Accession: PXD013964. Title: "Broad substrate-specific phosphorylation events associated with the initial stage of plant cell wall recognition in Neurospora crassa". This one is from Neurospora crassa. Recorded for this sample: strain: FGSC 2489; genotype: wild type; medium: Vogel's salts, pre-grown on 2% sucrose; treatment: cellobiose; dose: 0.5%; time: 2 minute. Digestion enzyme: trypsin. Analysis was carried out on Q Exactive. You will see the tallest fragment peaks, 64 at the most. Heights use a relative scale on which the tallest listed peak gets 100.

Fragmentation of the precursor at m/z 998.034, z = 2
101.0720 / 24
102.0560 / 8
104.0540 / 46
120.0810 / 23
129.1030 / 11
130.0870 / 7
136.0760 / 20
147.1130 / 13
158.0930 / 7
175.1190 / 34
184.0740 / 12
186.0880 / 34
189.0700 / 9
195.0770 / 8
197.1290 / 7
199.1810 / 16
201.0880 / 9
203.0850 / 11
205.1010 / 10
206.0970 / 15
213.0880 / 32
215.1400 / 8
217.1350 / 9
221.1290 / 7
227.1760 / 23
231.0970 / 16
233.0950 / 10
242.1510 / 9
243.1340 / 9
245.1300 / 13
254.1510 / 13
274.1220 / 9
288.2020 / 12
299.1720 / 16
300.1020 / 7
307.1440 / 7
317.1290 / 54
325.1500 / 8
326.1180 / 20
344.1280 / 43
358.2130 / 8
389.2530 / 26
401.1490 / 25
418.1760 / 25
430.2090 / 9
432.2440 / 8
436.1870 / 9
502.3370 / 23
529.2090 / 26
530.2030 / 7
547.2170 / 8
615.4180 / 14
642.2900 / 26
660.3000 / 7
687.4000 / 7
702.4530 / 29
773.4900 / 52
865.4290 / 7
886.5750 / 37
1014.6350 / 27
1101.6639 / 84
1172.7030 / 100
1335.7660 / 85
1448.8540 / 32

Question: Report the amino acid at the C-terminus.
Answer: R = arginine.

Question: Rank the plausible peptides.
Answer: ETMGQLYASQIASLLTLR
Posterior probability: 99%

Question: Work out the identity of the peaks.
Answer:
175.12  y1
288.20  y2
389.25  y3
502.34  y4
615.42  y5
702.45  y6
773.49  y7
886.58  y8
1014.64  y9
1101.66  y10
1172.70  y11
1335.77  y12
1448.85  y13
231.10  b2
547.22  b5
660.30  b6
158.09  y1-NH3
213.09  b2-H2O
344.13  b3-H2O
401.15  b4-H2O
529.21  b5-H2O
642.29  b6-H2O
102.06  a1
186.09  internal GQ
189.07  internal MG
197.13  internal LT-H2O
199.18  internal LL-CO
205.10  internal TM-CO
215.14  internal LT
227.18  internal LL
233.10  internal TM
242.15  internal QL
299.17  internal GQL
317.13  internal MGQ
418.18  internal TMGQ
101.07  Q immonium
104.05  M immonium
136.08  Y immonium

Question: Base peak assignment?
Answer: Peak m/z 1172.7030 -> y11: the last 11 residues (ASQIASLLTLR), charge 1+.

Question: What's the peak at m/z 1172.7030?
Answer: The peak at m/z 1172.7030 belongs to y11, i.e. the last 11 residues (ASQIASLLTLR), charge 1+.

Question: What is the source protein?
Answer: Uncharacterized protein (NCU03807, Q1K7G5), residues 94 to 111.